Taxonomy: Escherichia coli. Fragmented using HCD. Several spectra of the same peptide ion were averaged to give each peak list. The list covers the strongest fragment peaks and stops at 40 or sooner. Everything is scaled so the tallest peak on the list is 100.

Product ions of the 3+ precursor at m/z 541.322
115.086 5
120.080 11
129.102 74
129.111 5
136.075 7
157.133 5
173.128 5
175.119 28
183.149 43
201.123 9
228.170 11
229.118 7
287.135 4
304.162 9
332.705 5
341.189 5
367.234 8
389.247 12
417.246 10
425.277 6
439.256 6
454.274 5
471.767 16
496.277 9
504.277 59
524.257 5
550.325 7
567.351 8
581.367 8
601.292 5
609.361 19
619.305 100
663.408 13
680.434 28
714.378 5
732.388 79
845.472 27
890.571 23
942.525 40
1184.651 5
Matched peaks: 129.11 = immonium R | 173.13 = internal-SL-CO | 175.12 = y1 | 201.12 = internal-SL | 228.17 = b2 | 229.12 = internal-LD | 287.14 = y2-NH3 | 304.16 = y2 | 389.25 = b7²⁺ | 417.25 = y3 | 439.26 = internal-PLLD | 471.77 = y8²⁺ | 504.28 = y4 | 550.33 = b5-NH3 | 567.35 = b5 | 601.29 = y5-H2O | 619.31 = y5 | 663.41 = b6-NH3 | 680.43 = b6 | 714.38 = y6-H2O | 732.39 = y6 | 845.47 = y7 | 890.57 = b8 | 942.53 = y8 | 1184.65 = y10
Interpretation: VKPLELPLLDSLER [0.98]
Modifications: none
Elemental formula: C74H128N18O22
Intensity explained: 71%
Species: Escherichia coli